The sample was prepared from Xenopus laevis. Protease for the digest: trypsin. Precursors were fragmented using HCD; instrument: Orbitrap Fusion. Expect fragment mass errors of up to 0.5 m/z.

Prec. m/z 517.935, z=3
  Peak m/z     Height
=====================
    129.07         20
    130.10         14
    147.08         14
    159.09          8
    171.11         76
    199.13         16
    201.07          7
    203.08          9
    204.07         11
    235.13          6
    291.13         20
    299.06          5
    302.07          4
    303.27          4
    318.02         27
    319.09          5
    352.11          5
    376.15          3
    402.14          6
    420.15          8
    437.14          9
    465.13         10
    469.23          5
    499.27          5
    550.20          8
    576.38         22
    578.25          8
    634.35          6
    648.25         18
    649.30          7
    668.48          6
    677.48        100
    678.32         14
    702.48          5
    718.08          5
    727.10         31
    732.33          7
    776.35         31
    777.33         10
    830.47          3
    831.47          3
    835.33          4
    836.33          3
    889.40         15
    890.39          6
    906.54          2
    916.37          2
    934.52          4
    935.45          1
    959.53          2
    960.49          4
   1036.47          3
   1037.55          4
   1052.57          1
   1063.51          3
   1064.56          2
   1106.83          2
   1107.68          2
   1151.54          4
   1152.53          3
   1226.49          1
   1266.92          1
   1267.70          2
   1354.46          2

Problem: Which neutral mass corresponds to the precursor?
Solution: Applying (m/z − 1.00728) × 3 yields 1550.783 Da.

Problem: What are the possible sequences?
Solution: VVSDDFLKEVESGK
Conf.: high
Next best: none

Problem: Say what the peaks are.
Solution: 677.48: y12^2+, 171.11: a2, 776.35: y7 or b7, 727.10: y13^2+, 576.38: y10^2+, 291.13: y3, 129.07: y1-H2O, 648.25: y6, 199.13: b2, 889.40: y8, 147.08: y1, 204.07: y2, 420.15: y4, 649.30: y6 iso1, 890.39: y8 iso1, 402.14: y4-H2O, 1151.54: y10, 1036.47: y9, 1152.53: y10 iso1

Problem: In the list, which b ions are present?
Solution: b2.

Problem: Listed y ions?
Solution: y1, y2, y3, y4, y6, y8, y9, y10, y12 and y13.

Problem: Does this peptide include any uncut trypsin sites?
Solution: After K8; 1 in total.